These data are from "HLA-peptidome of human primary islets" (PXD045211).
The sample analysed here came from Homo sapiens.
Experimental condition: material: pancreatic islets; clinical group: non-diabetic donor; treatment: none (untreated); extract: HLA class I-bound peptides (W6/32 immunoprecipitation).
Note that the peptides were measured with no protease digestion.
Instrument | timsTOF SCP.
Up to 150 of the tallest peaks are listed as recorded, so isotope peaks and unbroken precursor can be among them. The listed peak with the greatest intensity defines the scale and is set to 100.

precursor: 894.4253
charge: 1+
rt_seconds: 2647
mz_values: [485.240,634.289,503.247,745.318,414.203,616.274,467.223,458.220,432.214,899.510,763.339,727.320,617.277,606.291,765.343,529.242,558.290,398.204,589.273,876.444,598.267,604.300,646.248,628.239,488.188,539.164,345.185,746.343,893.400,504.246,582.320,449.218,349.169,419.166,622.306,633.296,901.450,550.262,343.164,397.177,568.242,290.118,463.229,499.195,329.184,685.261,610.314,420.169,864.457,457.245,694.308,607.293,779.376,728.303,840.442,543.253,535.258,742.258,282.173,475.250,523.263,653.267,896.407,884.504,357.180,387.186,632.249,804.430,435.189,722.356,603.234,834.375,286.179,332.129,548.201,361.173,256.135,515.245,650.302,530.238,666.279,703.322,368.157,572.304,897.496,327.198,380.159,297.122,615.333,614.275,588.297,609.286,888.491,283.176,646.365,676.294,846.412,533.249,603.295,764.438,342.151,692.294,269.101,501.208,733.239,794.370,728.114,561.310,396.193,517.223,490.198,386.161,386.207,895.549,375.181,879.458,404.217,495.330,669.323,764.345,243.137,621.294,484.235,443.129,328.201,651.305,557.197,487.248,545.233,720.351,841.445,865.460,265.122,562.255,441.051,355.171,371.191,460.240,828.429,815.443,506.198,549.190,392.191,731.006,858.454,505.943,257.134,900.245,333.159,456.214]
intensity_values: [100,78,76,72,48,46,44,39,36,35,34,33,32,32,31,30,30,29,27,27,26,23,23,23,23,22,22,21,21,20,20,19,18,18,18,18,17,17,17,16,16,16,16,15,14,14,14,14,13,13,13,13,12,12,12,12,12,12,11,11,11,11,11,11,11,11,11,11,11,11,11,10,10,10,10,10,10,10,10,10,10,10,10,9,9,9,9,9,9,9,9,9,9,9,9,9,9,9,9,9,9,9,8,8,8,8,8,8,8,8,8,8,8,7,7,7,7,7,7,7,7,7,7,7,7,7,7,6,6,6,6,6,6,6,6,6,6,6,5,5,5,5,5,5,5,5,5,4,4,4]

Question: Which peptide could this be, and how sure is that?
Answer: {"SSVASAMEL": "99%"}

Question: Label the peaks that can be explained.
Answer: 243.137 (y2-H2O+), 290.118 (internal-SAM), 329.184 (internal-VASA), 332.129 (internal-AME), 345.185 (b4+), 392.191 (y3+), 404.217 (a5+), 414.203 (b5-H2O+), 419.166 (internal-SAME), 432.214 (b5+), 463.229 (y4+), 475.250 (a6+), 485.240 (b6-H2O+), 503.247 (b6+), 504.246 (b6+ iso1), 550.262 (y5+), 603.295 (y6-H2O+), 606.291 (a7+), 607.293 (a7+ iso1), 621.294 (y6+), 634.289 (b7+), 763.339 (b8+), 764.345 (b8+ iso1)